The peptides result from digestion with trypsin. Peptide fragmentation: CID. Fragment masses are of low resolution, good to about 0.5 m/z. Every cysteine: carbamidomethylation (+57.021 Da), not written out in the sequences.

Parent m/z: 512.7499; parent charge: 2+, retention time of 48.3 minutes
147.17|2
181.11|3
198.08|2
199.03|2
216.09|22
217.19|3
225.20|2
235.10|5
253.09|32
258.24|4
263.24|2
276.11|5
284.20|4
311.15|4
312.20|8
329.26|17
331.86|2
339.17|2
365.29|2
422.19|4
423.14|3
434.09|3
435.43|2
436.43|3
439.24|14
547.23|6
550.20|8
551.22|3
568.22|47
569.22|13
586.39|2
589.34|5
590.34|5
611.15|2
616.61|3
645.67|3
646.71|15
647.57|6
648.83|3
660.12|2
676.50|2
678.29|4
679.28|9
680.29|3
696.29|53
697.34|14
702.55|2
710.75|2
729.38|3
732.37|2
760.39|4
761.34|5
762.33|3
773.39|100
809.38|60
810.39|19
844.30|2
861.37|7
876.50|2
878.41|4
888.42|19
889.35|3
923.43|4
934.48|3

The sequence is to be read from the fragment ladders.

The 2+ precursor ion, m/z 512.7499, has neutral mass 1023.485 Da.

y ions in order from the C-terminus, measured from water plus a proton (19.018):
y1 147.17: +128.15 = K/Q
y2 276.11: +128.94 = E
y3 439.24: +163.13 = Y
y4 568.22: +128.98 = E
y5 696.29: +128.07 = K/Q
y6 809.38: +113.09 = L/I
y7 923.43: +114.05 = N
End of the y ladder to MH+: 101.06 = T

The b ladder begins at 1.007 (a proton) and is read from the N-terminus:
b2 216.09: +215.08 = maybe K/Q + S, or N + T; order not shown
b3 329.26: +113.17 = L/I
b5 586.39: +257.13 = maybe A + W, or C(+57.02) + P, or E + K/Q, or R + T; order not shown
b7 878.41: +292.02 = maybe E + Y; order not shown
From the last b ion to the whole peptide (MH+, less water): 128.07 = K/Q

We match the spectrum to TNLQEYEK, calculated mass 1023.487 Da. The masses do not tell L from I or K from Q, so that choice is not read from the ladders.

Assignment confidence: almost certain, 99%
Fragment annotation:
- y1 +K, 147.17
- y2 +E, 276.11
- y3 +Y, 439.24
- y4 +E, 568.22
- y5 +Q, 696.29
- y6 +L, 809.38
- y7 +N, 923.43
- b2 +TN, 216.09
- b3 +L, 329.26
- b5 +QE, 586.39
- b7 +YE, 878.41
- y3-NH3, 422.19
- y4-H2O, 550.20
- y5-H2O, 678.29
- y5-NH3, 679.28
- b2-H2O, 198.08
- b2-NH3, 199.03
- b3-H2O, 311.15
- b3-NH3, 312.20
- b6-NH3, 732.37
- b7-NH3, 861.37
- y5-NH3 iso1, 680.29
- y5 iso1, 697.34
- y6 iso1, 810.39